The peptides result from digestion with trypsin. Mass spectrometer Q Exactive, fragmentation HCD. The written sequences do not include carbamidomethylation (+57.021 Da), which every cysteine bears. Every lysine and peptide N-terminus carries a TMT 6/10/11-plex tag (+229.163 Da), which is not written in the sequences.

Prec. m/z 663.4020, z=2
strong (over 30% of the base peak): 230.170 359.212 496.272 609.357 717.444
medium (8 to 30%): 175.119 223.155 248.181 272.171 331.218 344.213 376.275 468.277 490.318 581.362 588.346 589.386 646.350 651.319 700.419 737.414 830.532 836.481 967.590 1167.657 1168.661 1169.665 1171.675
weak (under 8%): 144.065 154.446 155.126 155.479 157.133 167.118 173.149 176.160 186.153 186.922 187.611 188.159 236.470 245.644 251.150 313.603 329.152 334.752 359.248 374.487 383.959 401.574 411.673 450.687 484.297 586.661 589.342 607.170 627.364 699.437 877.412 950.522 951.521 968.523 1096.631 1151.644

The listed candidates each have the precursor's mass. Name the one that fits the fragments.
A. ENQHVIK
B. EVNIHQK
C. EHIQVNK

The answer is C.

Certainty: 0.99
Fragment assignments: 230.170 whole tag | 496.272 b2 | 359.212 b1 | 717.444 y4 | 609.357 b3 | 490.318 y2 | 589.386 y3 | 737.414 b4 | 331.218 a1 | 376.275 y1 | 830.532 y5 | 468.277 a2 | 581.362 a3 | 967.590 y6 | 700.419 y4-NH3 | 836.481 b5 | 223.155 HI-CO internal | 251.150 HI internal | 950.522 b6 | 699.437 y4-H2O | 484.297 y6^2 | 359.248 y1-NH3